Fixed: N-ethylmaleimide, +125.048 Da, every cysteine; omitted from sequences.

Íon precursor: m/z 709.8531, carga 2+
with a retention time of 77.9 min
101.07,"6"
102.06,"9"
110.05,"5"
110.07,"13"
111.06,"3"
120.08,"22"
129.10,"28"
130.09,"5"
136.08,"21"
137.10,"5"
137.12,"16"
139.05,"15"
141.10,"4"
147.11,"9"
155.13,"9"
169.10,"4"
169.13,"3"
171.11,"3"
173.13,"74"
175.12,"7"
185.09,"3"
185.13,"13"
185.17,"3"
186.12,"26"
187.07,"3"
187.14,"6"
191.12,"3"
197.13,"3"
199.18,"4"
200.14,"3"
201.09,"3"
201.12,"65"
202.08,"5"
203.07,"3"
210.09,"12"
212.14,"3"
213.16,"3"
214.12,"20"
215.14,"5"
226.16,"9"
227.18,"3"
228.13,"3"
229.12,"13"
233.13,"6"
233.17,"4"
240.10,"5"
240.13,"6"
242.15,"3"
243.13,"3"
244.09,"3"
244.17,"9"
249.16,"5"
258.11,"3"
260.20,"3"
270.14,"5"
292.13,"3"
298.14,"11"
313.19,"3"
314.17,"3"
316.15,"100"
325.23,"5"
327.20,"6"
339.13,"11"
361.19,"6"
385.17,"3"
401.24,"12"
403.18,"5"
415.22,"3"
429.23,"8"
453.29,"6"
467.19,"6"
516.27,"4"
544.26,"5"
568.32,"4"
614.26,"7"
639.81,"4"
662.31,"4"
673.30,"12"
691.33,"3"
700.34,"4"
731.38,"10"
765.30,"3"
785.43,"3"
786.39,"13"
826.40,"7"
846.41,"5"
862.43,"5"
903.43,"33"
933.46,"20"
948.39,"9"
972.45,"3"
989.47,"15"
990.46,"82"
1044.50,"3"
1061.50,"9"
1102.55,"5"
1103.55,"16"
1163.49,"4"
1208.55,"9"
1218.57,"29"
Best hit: SLDISGDYDQVAK(+8)
P(correct): 0.99
Modifications: a heavy SILAC label on K13; Molecular formula: C54[13C]6H95N13[15N]2O24; Mass error: +7.1 ppm; Bonds covered: 11 of 12; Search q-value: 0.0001; Species: Drosophila melanogaster; Order not shown by the fragments: S1-L2
Annotation: b3 at 316.15; y9 at 990.46; a2 at 173.13; b2 at 201.12; y8 at 903.43; y11 at 1218.57; Imm-Y at 136.08; y1-H2O at 137.12; y10 at 1103.55; internal-LD at 229.12; a4 at 401.24; b3-H2O at 298.14; y6 at 731.38; y1 at 155.13; b9-H2O at 948.39; y2 at 226.16; b4 at 429.23; Imm-Q at 101.07; y4 at 453.29; y7 at 846.41; y3 at 325.23; y5 at 568.32; b5 at 516.27; internal-VA at 171.11; internal-QV at 228.13; y9-H2O at 972.45; internal-QV-CO at 200.14; internal-DQ at 244.09

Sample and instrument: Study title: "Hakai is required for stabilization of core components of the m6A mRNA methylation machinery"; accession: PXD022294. The sample originates from Drosophila melanogaster. Digestion of the proteins employed trypsin. Acquisition details: instrument Q Exactive Plus, fragmentation HCD.